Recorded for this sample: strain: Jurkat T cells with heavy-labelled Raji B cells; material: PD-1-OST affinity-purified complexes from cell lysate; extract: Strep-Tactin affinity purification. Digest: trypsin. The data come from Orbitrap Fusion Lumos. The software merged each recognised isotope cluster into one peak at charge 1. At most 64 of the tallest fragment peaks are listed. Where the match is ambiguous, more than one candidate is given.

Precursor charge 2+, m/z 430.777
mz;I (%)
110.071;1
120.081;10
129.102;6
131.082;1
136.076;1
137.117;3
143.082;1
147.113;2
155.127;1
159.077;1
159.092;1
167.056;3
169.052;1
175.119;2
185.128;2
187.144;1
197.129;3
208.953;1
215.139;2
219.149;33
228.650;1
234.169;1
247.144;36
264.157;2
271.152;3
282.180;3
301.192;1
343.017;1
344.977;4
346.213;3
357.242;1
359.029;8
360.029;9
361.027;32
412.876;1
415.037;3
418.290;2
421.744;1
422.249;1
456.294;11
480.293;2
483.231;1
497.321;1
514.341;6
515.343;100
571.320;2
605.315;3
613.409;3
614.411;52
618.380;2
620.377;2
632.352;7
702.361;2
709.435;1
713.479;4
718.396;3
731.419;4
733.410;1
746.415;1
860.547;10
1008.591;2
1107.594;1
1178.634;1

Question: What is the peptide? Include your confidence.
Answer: FVVPK(+8.01)PR(+10.01)
Conf.: 99%

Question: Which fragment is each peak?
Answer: 120.08 -> Imm-F | 185.13 -> y1 | 197.13 -> internal-VP | 219.15 -> a2 | 234.17 -> internal-PK(+8.01) | 247.14 -> b2 | 282.18 -> y2 | 346.21 -> b3 | 357.24 -> y6++ | 418.29 -> y3 | 515.34 -> y4 | 614.41 -> y5 | 713.48 -> y6 | 860.55 -> precursor

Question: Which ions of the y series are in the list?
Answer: y1, y2, y3, y4, y5 and y6.